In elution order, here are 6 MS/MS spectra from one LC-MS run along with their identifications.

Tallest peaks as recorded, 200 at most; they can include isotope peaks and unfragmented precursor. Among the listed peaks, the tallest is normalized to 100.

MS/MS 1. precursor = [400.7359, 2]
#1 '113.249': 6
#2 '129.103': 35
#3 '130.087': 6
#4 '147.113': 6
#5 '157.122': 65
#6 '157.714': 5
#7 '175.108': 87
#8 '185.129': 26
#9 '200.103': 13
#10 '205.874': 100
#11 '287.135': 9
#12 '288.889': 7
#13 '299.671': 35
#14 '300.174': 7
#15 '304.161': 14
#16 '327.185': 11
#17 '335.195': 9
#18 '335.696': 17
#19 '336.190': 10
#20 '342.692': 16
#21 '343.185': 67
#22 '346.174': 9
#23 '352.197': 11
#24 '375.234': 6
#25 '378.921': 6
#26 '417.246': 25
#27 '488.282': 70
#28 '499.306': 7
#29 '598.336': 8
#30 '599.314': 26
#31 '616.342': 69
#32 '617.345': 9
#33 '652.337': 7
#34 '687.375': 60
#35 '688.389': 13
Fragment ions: 304.16 y2, 417.25 y3, 488.28 y4, 616.34 y5, 687.38 y6, 185.13 b2, 287.14 y2-NH3, 598.34 y5-H2O, 599.31 y5-NH3, 299.67 y5-H2O^2, 300.17 y5-H2O^2+i, 617.35 y5+i
Candidate sequences:
1) LAQALER	99%
Modified residues: none | Matched intensity: 41% | Cleavages seen: 5 of 6 | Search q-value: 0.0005 | Organism: Pyrococcus furiosus

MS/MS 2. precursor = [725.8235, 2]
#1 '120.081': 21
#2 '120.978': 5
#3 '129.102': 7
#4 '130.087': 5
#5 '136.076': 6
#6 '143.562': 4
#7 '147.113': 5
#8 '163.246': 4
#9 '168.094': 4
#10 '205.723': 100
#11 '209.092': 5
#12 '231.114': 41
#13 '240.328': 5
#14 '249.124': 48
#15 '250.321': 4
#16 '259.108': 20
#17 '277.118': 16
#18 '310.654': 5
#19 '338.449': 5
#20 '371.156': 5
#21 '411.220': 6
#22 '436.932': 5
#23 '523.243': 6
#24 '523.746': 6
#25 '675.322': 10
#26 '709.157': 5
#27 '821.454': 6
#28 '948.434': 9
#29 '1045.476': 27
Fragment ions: 147.11 y1, 411.22 y3, 675.32 y5, 948.43 y8, 1045.48 y9, 523.24 y9^2, 277.12 b2, 129.10 y1-H2O, 130.09 y1-NH3, 259.11 b2-H2O, 249.12 a2, 371.16 EPSG internal, 120.08 immonium F, 136.08 immonium Y, 523.75 y9^2+i
Candidate sequences:
1) EFEPSGETYTYK	99%
Modified residues: none | Matched intensity: 50% | Cleavages seen: 6 of 11 | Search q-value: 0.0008 | Organism: Pyrococcus furiosus

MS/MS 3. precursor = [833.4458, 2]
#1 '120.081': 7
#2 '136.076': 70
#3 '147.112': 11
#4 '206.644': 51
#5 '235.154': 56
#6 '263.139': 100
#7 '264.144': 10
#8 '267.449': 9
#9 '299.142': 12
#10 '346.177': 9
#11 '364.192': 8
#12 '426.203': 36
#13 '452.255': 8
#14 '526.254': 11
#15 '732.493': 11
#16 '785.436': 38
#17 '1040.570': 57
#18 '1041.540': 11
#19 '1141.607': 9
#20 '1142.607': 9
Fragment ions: 147.11 y1, 785.44 y7, 1040.57 y10, 1141.61 y11, 263.14 b2, 426.20 b3, 526.25 PVEEA internal, 136.08 immonium Y, 264.14 b2+i, 1142.61 y11+i
Candidate sequences:
1) VYYVTPGTPVEEAIK	90%
Modified residues: none | Matched intensity: 66% | Cleavages seen: 6 of 14 | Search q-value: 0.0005 | Organism: Pyrococcus furiosus

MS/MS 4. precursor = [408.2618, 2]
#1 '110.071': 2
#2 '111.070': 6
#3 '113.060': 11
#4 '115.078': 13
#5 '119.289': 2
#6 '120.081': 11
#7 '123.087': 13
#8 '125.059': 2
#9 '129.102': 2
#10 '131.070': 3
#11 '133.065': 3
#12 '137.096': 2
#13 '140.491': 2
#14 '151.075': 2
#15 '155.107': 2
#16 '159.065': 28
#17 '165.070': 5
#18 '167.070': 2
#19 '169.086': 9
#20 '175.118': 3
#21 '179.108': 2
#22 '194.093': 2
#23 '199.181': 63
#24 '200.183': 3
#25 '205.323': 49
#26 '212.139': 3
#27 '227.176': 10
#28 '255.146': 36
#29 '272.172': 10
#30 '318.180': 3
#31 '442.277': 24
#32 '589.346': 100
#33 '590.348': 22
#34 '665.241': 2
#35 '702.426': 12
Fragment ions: 175.12 y1, 272.17 y2, 442.28 y4, 589.35 y5, 702.43 y6, 227.18 b2, 255.15 y2-NH3, 199.18 a2, 318.18 IFG internal, 120.08 immonium F, 200.18 a2+i, 590.35 y5+i
Candidate sequences:
1) IIFGLPR	99%
Modified residues: none | Matched intensity: 64% | Cleavages seen: 5 of 6 | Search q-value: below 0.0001

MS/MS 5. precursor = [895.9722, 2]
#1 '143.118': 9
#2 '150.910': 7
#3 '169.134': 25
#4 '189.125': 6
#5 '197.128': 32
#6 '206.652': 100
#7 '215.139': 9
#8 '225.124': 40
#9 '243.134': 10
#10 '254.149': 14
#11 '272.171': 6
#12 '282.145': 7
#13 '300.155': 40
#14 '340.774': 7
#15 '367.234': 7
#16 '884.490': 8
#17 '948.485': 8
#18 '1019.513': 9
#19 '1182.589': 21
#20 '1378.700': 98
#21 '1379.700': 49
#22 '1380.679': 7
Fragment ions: 272.17 y2, 948.49 y8, 1019.51 y9, 1378.70 y12, 243.13 b2, 300.16 b3, 225.12 b2-H2O, 282.15 b3-H2O, 215.14 a2, 169.13 PV-CO internal, 197.13 PV internal, 367.23 GIPV internal, 1379.70 y12+i
Candidate sequences:
1) ELGIPVYAASEEFLPR	90%
Modified residues: none | Matched intensity: 66% | Cleavages seen: 6 of 15 | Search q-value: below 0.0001 | Organism: Pyrococcus furiosus

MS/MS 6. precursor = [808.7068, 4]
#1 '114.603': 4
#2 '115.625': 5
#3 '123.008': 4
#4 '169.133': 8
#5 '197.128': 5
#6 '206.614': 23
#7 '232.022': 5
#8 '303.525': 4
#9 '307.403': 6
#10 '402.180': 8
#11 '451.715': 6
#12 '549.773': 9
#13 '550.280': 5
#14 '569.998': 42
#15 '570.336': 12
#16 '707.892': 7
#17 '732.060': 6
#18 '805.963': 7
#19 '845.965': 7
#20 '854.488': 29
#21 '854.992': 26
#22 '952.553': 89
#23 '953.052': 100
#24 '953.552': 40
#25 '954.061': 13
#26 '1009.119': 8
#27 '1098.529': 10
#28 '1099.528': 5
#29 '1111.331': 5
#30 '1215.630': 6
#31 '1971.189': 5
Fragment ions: 707.89 y13^2, 805.96 y15^2, 854.49 y16^2, 570.00 y16^3, 952.55 y18^2, 402.18 b6^2, 451.72 b7^2, 1215.63 b10, 845.97 y16-NH3^2, 1098.53 b9-H2O, 549.77 b9-H2O^2, 169.13 PV-CO internal, 197.13 PV internal, 570.34 y16^3+i, 854.99 y16^2+i, 953.05 y18^2+i, 953.55 y18^2+2i, 954.06 y18^2+3i, 1099.53 b9-H2O+i
Candidate sequences:
1) SRPEWM[Oxidation]VLTVLPVPPVTARPSITLETGIR	90%
Modified residues: oxidation on M6 | Matched intensity: 84% | Cleavages seen: 7 of 28 | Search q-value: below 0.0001

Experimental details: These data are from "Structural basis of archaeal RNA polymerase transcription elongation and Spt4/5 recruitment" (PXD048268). The sample material stems from Pyrococcus furiosus. Structure-function study of archaeal RNA polymerase and Spt4/5 in Pyrococcus furiosus. Affinity purification-mass spectrometry compared His-tagged RNA polymerase (rpoD-tagged strain) pulldowns with a His-tag-only control strain to identify interacting proteins, four replicates each. Experimental condition: material: His-tag affinity eluate from cell lysate; genotype: His-tagged rpoD (RNA polymerase subunit D); treatment: pulldown bait: His-tagged RNA polymerase; time: 12 hours growth; medium: half-strength SME with yeast extract, peptone, pyruvate; setting: 95 °C, anaerobic. Protease: trypsin. The mass spectrometer used for acquisition was Q Exactive HF.